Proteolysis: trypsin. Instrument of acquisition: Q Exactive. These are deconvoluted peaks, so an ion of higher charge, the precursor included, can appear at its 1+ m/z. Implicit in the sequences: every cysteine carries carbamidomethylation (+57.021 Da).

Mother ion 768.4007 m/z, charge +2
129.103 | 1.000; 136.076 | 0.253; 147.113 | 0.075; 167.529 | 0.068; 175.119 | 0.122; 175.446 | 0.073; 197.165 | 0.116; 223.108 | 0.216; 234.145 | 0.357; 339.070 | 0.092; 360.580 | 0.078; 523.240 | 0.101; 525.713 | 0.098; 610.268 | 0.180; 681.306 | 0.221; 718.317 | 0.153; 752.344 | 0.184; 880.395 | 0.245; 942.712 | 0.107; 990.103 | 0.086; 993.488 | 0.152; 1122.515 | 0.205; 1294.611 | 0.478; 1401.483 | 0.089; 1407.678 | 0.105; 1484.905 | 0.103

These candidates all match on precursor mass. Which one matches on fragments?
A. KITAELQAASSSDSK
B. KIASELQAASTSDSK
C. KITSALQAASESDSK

A. The b and y ion matches total 11 for A, 4 for B and 4 for C.

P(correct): 0.99
Ions assigned: 129.103 y1-H2O | 147.113 y1 | 234.145 y2 | 523.240 y5 | 610.268 y6 | 681.306 y7 | 752.344 y8 | 880.395 y9 | 993.488 y10 | 1122.515 y11 | 1294.611 y13 | 1407.678 y14